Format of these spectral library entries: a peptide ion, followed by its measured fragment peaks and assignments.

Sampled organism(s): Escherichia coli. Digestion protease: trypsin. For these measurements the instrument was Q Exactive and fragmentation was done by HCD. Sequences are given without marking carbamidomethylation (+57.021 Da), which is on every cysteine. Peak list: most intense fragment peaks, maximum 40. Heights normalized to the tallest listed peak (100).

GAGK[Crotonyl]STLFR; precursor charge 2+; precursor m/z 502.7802
mz 101.071 intensity 8 "a2", mz 110.072 intensity 6, mz 120.081 intensity 12 "immonium F", mz 129.066 intensity 7 "b2", mz 129.102 intensity 5, mz 130.087 intensity 3, mz 132.081 intensity 3, mz 133.086 intensity 17, mz 136.076 intensity 6, mz 147.113 intensity 4
mz 152.107 intensity 100, mz 159.113 intensity 4, mz 169.133 intensity 4, mz 175.119 intensity 18 "y1", mz 177.113 intensity 4, mz 180.063 intensity 4, mz 184.072 intensity 4, mz 187.087 intensity 2, mz 187.144 intensity 3, mz 237.124 intensity 3
mz 246.124 intensity 4, mz 254.150 intensity 6, mz 299.062 intensity 3, mz 304.162 intensity 7, mz 322.187 intensity 6 "y2", mz 347.172 intensity 2, mz 360.198 intensity 3, mz 435.274 intensity 4 "y3", mz 516.315 intensity 4, mz 536.320 intensity 10 "y4"
mz 556.321 intensity 3, mz 605.340 intensity 3 "y5-H2O", mz 623.351 intensity 46 "y5", mz 662.396 intensity 2, mz 671.348 intensity 3, mz 729.396 intensity 6, mz 780.424 intensity 4, mz 791.447 intensity 3, mz 819.474 intensity 3 "y6", mz 876.494 intensity 11 "y7"
Certainty: fairly confident, 90%

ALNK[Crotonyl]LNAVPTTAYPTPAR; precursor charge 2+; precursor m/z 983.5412
mz 119.397 intensity 5, mz 119.508 intensity 3, mz 132.077 intensity 4, mz 152.107 intensity 57, mz 169.134 intensity 4, mz 175.119 intensity 4 "y1", mz 185.129 intensity 3 "b2", mz 299.171 intensity 5 "b3", mz 311.171 intensity 17 "internal-NK[Crotonyl]", mz 316.198 intensity 6
mz 326.183 intensity 3 "y3-NH3", mz 343.206 intensity 5 "y3", mz 407.229 intensity 3, mz 424.256 intensity 13 "internal-LNK[Crotonyl]", mz 452.251 intensity 4, mz 495.293 intensity 26 "b4", mz 524.284 intensity 3 "y5-NH3", mz 541.310 intensity 16 "y5", mz 563.357 intensity 5, mz 591.351 intensity 5 "b5-NH3"
mz 608.380 intensity 5 "b5", mz 609.333 intensity 4, mz 704.373 intensity 7 "y6", mz 705.386 intensity 5, mz 722.417 intensity 3 "b6", mz 759.414 intensity 3, mz 775.412 intensity 3 "y7", mz 776.437 intensity 6 "b7-NH3", mz 793.459 intensity 7 "b7", mz 853.389 intensity 4
mz 875.502 intensity 4 "b8-NH3", mz 876.467 intensity 3 "y8", mz 892.533 intensity 3 "b8", mz 1030.526 intensity 4, mz 1074.559 intensity 100 "y10", mz 1173.627 intensity 16 "y11", mz 1244.664 intensity 11 "y12", mz 1341.678 intensity 3 "y13-NH3", mz 1358.709 intensity 27 "y13", mz 1471.792 intensity 11 "y14"
Certainty: fairly confident, 90%

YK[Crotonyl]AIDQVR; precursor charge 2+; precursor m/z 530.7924
mz 104.053 intensity 49, mz 106.049 intensity 7, mz 110.072 intensity 9, mz 115.087 intensity 11, mz 120.081 intensity 5, mz 129.102 intensity 10, mz 130.086 intensity 4, mz 136.076 intensity 35 "immonium Y", mz 143.082 intensity 9, mz 147.113 intensity 8
mz 152.107 intensity 100, mz 169.134 intensity 6, mz 175.119 intensity 17 "y1", mz 201.123 intensity 4, mz 203.121 intensity 15, mz 218.151 intensity 6, mz 229.100 intensity 11, mz 268.165 intensity 9, mz 274.122 intensity 14, mz 285.155 intensity 13
mz 288.203 intensity 5, mz 360.186 intensity 5, mz 402.247 intensity 8 "y3", mz 414.271 intensity 9, mz 425.263 intensity 6, mz 431.230 intensity 4 "b3", mz 485.309 intensity 12, mz 511.256 intensity 7, mz 511.758 intensity 8, mz 517.275 intensity 5 "y4"
mz 584.377 intensity 5, mz 585.378 intensity 8, mz 630.359 intensity 8 "y5", mz 685.424 intensity 18, mz 686.428 intensity 29, mz 701.395 intensity 39 "y6", mz 784.492 intensity 6, mz 785.495 intensity 13, mz 815.438 intensity 4, mz 897.515 intensity 6 "y7"
Certainty: fairly confident, 90%

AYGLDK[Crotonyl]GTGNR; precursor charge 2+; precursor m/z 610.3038
mz 110.072 intensity 10, mz 120.081 intensity 91, mz 136.076 intensity 85 "immonium Y", mz 143.118 intensity 18 "internal-GL-CO", mz 147.113 intensity 10, mz 152.107 intensity 100, mz 157.134 intensity 40, mz 169.133 intensity 8, mz 171.113 intensity 8 "internal-GL", mz 175.119 intensity 57 "y1"
mz 185.129 intensity 52, mz 207.113 intensity 84 "a2", mz 215.139 intensity 7, mz 219.113 intensity 10, mz 219.149 intensity 28, mz 235.108 intensity 28 "b2", mz 239.097 intensity 8, mz 247.145 intensity 7, mz 292.130 intensity 42 "b3", mz 312.165 intensity 13
mz 332.197 intensity 18, mz 342.178 intensity 8 "y6-NH3++", mz 346.184 intensity 9 "y3", mz 355.070 intensity 25, mz 437.241 intensity 7, mz 447.231 intensity 8 "y4", mz 465.242 intensity 11, mz 504.253 intensity 64 "y5", mz 557.304 intensity 7, mz 569.305 intensity 14
mz 666.323 intensity 8, mz 683.347 intensity 72 "y6-NH3", mz 700.374 intensity 46 "y6", mz 782.416 intensity 40, mz 815.401 intensity 63 "y7", mz 928.491 intensity 11 "y8", mz 929.484 intensity 45, mz 985.506 intensity 76 "y9", mz 987.504 intensity 7, mz 1000.523 intensity 24
Certainty: fairly confident, 90%